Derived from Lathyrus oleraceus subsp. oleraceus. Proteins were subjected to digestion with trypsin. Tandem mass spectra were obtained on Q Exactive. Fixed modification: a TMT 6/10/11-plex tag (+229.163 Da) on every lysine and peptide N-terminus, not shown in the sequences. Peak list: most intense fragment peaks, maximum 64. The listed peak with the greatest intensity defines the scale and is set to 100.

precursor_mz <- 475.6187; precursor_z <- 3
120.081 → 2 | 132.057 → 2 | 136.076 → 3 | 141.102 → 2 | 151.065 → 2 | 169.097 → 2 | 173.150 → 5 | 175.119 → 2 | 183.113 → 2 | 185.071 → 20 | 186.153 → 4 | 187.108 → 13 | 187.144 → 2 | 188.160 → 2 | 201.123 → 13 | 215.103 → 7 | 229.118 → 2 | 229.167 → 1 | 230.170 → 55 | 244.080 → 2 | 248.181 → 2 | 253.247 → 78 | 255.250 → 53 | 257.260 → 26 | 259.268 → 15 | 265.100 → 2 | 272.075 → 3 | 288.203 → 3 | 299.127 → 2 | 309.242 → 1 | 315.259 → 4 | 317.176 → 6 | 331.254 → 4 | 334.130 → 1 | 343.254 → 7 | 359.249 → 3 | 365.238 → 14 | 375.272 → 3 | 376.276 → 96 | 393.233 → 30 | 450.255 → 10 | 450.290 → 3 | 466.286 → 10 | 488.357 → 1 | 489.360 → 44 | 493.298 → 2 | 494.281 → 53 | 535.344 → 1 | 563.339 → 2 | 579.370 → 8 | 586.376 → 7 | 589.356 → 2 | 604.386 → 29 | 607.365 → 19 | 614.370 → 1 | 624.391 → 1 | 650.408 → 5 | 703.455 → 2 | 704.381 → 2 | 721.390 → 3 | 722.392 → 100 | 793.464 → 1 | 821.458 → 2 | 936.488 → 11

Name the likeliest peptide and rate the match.
YTLDVDLK
Probability: 99%
Also possible: n/a

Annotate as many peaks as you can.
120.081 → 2 ? | 132.057 → 2 ? | 136.076 → 3 Imm-Y | 141.102 → 2 ? | 151.065 → 2 ? | 169.097 → 2 ? | 173.150 → 5 ? | 175.119 → 2 ? | 183.113 → 2 ? | 185.071 → 20 ? | 186.153 → 4 ? | 187.108 → 13 internal-DV-CO | 187.144 → 2 ? | 188.160 → 2 ? | 201.123 → 13 internal-LD-CO | 215.103 → 7 internal-DV | 229.118 → 2 internal-LD | 229.167 → 1 ? | 230.170 → 55 tag ion | 244.080 → 2 ? | 248.181 → 2 ? | 253.247 → 78 ? | 255.250 → 53 ? | 257.260 → 26 ? | 259.268 → 15 ? | 265.100 → 2 ? | 272.075 → 3 ? | 288.203 → 3 ? | 299.127 → 2 ? | 309.242 → 1 ? | 315.259 → 4 ? | 317.176 → 6 ? | 331.254 → 4 ? | 334.130 → 1 ? | 343.254 → 7 ? | 359.249 → 3 y1-NH3 | 365.238 → 14 a1 | 375.272 → 3 ? | 376.276 → 96 y1 | 393.233 → 30 b1 | 450.255 → 10 ? | 450.290 → 3 ? | 466.286 → 10 y6++ | 488.357 → 1 ? | 489.360 → 44 y2 | 493.298 → 2 ? | 494.281 → 53 b2 | 535.344 → 1 ? | 563.339 → 2 ? | 579.370 → 8 a3 | 586.376 → 7 y3-H2O | 589.356 → 2 b3-H2O | 604.386 → 29 y3 | 607.365 → 19 b3 | 614.370 → 1 ? | 624.391 → 1 ? | 650.408 → 5 ? | 703.455 → 2 y4 | 704.381 → 2 b4-H2O | 721.390 → 3 ? | 722.392 → 100 b4 | 793.464 → 1 a5 | 821.458 → 2 b5 | 936.488 → 11 b6

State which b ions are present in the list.
b1, b2, b3, b4, b5 and b6.

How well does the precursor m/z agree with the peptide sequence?
The calculated m/z equals 475.6182; accordingly, the error equals +1.0 ppm.

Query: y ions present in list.
y1, y2, y3, y4 and y6.